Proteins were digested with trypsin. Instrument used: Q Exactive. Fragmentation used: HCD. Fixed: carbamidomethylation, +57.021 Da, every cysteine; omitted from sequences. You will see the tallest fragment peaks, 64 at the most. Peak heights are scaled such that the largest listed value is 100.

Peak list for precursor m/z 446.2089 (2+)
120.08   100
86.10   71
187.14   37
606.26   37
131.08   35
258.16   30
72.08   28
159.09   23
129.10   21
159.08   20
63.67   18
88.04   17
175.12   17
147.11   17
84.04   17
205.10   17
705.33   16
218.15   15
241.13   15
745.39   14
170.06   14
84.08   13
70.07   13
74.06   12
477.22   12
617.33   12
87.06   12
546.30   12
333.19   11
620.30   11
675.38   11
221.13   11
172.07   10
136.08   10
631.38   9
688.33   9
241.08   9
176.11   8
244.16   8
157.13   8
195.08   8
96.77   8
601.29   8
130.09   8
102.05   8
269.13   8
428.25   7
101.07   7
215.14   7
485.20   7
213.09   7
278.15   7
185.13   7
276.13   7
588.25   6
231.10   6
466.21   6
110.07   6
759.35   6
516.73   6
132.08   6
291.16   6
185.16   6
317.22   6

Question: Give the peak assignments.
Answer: 72.08 imm. V | 84.04 imm. E-H2O | 102.05 imm. E | 159.09 imm. W | 175.12 y1 | 258.16 a2 | 477.22 y4 | 588.25 y5-H2O | 606.26 y5 | 705.33 y6

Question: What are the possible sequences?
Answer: WVEACAR [98%]

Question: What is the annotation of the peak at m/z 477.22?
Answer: The signal at m/z 477.22 corresponds to y4, namely the last 4 residues (ACAR), charge 1+.

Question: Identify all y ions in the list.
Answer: y1, y4, y5 and y6.

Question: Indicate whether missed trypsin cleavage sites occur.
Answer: Zero.